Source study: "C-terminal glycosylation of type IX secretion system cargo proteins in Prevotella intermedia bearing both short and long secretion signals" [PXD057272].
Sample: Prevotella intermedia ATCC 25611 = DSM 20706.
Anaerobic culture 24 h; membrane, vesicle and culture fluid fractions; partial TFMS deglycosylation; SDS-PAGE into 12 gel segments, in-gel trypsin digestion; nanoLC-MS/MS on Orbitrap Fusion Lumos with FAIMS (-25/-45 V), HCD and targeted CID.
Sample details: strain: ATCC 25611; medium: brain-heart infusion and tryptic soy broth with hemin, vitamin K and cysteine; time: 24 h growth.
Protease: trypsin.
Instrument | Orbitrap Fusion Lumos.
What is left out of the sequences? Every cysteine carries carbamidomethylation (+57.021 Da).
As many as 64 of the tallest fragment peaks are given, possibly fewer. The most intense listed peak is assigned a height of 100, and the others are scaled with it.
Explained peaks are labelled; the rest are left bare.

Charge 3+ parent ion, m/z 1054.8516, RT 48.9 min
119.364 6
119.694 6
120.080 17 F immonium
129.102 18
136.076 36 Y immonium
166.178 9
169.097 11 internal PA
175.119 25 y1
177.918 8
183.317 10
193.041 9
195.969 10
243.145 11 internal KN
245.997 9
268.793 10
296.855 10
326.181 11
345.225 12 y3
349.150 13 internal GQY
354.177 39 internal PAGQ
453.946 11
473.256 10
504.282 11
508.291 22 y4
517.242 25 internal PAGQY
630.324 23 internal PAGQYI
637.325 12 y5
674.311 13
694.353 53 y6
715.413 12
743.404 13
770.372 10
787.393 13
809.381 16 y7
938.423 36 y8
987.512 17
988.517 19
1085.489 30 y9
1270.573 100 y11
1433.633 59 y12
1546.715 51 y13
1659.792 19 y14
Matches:
1. GTKNGNTITVPAGQYILYGQFEDGEYGIR with an M+1 precursor	90%
Modified residues: none
Molecular formula: C141H213N37O46
Monoisotopic mass: 3160.5465 Da
Intensity explained: 71%
Bond coverage: 12 of 28
Residues whose order the peaks leave open: G1-Y15, G19-Q20, G27-I28